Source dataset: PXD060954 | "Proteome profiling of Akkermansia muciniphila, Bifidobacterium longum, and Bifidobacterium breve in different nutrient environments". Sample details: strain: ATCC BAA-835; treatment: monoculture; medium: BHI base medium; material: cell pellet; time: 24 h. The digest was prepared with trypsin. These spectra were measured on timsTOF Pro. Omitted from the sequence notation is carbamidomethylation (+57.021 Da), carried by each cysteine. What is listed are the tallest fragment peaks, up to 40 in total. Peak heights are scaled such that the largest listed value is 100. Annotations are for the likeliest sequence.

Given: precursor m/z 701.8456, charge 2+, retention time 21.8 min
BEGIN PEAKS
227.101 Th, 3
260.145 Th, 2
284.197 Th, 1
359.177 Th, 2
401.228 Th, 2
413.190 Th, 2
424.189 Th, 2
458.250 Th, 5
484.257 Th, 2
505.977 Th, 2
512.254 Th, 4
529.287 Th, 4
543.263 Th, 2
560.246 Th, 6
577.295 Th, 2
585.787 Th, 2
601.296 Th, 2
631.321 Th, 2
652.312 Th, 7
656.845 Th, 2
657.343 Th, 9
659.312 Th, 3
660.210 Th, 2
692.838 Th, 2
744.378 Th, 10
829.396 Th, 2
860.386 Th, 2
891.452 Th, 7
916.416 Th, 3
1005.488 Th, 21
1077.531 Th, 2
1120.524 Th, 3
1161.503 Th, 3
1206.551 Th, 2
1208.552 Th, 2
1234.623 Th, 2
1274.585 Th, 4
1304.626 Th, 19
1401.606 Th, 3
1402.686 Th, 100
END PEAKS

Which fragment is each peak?
y3 458.250 | y4 529.287 | y6 657.343 | y7 744.378 | y8 891.452 | y9 1077.531 | y10 1206.551 | y11^2+ 652.312 | b4 512.254 | b5 659.312 | a4 484.257 | a5 631.321 | parent-18^2+ 692.838 | parent 1402.686 | internal-PEWF 560.246

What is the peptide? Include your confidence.
1) VPEWFSGAAPWR - 0.99

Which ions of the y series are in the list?
y3, y4, y6, y7, y8, y9, y10 and y11.

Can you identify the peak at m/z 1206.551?
Peak m/z 1206.551 -> y10: the last 10 residues (EWFSGAAPWR), charge 1+.

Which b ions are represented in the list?
b4 and b5.